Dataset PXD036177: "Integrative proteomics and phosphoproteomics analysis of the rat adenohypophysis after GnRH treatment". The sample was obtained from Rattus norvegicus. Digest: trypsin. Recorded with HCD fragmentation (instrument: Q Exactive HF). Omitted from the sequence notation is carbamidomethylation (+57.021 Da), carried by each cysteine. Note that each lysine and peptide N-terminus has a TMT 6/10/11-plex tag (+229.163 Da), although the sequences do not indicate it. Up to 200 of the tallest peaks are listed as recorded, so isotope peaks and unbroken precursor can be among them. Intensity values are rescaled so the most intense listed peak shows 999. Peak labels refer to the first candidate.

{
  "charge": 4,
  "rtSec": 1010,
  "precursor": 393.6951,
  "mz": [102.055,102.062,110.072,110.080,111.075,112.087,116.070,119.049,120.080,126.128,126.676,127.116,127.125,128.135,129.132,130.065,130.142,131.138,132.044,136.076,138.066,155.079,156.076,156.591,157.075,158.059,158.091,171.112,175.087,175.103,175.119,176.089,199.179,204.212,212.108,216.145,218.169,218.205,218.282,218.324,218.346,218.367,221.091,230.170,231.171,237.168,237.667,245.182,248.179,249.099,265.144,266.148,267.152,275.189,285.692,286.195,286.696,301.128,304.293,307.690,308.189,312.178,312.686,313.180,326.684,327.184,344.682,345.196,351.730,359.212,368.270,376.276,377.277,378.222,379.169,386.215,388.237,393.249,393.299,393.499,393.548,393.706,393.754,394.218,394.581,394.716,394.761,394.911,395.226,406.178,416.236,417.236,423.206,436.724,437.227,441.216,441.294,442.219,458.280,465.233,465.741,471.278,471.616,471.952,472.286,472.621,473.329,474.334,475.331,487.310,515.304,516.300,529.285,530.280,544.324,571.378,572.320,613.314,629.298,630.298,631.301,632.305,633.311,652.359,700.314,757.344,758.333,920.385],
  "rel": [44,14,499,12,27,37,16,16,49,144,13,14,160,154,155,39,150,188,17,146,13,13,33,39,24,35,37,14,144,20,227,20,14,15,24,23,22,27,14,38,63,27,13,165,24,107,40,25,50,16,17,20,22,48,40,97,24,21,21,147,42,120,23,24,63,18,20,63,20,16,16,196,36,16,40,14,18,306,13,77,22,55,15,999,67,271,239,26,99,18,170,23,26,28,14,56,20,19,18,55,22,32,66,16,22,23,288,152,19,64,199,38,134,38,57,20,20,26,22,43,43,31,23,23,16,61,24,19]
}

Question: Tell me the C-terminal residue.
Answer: R, that is, arginine.

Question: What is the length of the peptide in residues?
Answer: The peptide is 11 residues long.

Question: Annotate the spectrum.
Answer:
| m/z | ion |
|---|---|
| 175.119 | y1 +R |
| 312.178 | y2 +H |
| 156.591 | y2++ |
| 441.216 | y3 +E |
| 700.314 | y5 +GW[+15.9949] |
| 757.344 | y6 +G |
| 379.169 | y6++ |
| 920.385 | y7 +Y |
| 345.196 | b1 +D |
| 416.236 | b2 +A |
| 515.304 | b3 +V |
| 652.359 | b4 +H |
| 326.684 | b4++ |
| 436.724 | b6++ +YG |
| 465.233 | b7++ +G |
| 158.091 | y1-NH3 |
| 423.206 | y3-H2O |
| 212.108 | y3-H2O++ |
| 388.237 | a2 |
| 487.310 | a3 |
| 171.112 | internal-AV |
| 221.091 | internal-YG |
| 301.128 | internal-HY |
| 102.055 | immonium E |
| 110.072 | immonium H |
| 112.087 | immonium R-NH3 |
| 136.076 | immonium Y |
| 230.170 | intact tag |
| 126.128 | reporter |
| 127.125 | reporter |
| 128.135 | reporter |
| 129.132 | reporter |
| 130.142 | reporter |
| 131.138 | reporter |
| 111.075 | immonium H isotope |
| 313.180 | y2 isotope |
| 327.184 | b4++ isotope |
| 417.236 | b2 isotope |
| 437.227 | b6++ isotope |
| 442.219 | y3 isotope |

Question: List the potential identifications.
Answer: DAVHYGGW[+15.9949]EHR
Confidence in the match: fairly confident
Alternative assignments: none

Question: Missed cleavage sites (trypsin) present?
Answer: Zero.

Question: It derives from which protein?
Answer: Glucosidase II alpha subunit (Ganab, D3ZAN3), residues 581 to 591 (not unique: other genes encoding it, 1).